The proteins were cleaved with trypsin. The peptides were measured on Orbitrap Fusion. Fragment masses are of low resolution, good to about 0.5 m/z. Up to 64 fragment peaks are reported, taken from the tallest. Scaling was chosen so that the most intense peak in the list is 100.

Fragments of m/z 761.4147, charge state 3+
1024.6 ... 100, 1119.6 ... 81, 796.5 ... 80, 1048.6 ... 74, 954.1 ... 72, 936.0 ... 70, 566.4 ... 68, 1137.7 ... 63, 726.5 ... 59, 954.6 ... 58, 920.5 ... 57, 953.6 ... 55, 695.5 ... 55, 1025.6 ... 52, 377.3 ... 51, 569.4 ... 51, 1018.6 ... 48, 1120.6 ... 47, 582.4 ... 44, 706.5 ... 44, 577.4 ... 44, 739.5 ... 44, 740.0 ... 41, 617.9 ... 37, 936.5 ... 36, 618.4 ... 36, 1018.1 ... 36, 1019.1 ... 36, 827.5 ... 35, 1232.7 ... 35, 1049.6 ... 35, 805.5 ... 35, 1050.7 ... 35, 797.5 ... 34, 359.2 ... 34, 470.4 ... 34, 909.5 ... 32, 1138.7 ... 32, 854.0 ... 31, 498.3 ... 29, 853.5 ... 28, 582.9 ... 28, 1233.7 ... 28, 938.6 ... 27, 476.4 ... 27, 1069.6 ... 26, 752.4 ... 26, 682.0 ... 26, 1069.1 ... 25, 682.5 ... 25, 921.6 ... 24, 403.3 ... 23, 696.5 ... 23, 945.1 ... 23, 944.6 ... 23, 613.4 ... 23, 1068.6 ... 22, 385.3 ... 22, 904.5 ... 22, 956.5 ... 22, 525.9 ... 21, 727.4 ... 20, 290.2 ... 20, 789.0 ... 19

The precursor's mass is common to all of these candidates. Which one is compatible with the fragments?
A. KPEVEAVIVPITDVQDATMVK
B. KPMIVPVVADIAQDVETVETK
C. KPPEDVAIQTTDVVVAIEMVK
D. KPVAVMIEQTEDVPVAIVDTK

Answer: B, KPMIVPVVADIAQDVETVETK.

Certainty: 99%
Ion assignments:
y3 377.3
y4 476.4
y5 577.4
y6 706.5
y7 805.5
y7^2+ 403.3
y8 920.5
y9 1048.6
y10 1119.6
y11 1232.7
b4 470.4
b5 569.4
b10^2+ 525.9
b11^2+ 582.4
b12^2+ 617.9
b13^2+ 682.0
b14^2+ 739.5
b15^2+ 789.0
b16^2+ 853.5
b18^2+ 953.6
b19^2+ 1018.1
b18-H2O^2+ 944.6
b20^2+ or y20-H2O^2+ 1068.6
y8 iso1 921.6
y9 iso1 1049.6
y10 iso1 1120.6
y11 iso1 1233.7